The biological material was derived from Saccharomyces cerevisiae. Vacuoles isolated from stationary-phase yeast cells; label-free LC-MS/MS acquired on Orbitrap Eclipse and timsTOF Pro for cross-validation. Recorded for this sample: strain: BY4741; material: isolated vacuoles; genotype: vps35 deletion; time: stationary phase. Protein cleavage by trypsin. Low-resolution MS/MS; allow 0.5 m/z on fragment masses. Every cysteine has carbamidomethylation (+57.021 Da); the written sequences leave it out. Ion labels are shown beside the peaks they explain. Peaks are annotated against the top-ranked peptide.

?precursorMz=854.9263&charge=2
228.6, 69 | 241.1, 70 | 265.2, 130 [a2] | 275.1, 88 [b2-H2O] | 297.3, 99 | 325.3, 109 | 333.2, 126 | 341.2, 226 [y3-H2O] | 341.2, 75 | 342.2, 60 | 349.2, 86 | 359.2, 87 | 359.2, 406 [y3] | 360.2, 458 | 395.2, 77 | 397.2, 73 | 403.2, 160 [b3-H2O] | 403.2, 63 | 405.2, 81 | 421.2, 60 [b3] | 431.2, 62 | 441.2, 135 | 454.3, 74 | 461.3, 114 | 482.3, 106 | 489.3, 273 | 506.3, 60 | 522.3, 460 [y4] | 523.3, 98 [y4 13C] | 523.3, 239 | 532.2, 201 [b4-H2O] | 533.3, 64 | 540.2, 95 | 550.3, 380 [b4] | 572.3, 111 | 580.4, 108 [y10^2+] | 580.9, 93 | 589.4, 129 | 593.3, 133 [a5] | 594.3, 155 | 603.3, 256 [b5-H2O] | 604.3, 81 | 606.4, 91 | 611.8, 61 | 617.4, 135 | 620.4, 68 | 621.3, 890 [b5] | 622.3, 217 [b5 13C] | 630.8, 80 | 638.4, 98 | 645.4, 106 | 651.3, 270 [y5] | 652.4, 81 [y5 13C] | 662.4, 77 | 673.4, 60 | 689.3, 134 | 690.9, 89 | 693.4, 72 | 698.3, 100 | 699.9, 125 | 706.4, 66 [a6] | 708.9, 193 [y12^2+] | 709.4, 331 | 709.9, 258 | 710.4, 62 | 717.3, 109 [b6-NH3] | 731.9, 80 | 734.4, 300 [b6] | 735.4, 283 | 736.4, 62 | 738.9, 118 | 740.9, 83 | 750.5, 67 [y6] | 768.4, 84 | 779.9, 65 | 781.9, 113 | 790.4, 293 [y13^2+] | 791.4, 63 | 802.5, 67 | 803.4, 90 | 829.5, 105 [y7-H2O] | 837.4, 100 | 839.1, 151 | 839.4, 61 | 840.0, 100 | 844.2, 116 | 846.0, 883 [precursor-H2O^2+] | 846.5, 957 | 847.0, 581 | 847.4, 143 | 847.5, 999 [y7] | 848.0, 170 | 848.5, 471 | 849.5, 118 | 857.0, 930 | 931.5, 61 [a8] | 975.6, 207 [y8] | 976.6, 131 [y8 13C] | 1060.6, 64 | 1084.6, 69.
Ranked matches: {"EYQEAIKPVEYPDK": "high, 99%"}
Modifications: none
Elemental formula: C78H117N17O26
Precursor error: +1.5 ppm
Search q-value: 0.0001
Protein: Protein SLG1 (SLG1, P54867)
Position in protein: 302-315
Protein's organism: Saccharomyces cerevisiae
Observed mass: 1707.838 Da
Residues whose order the peaks leave open: P12-K14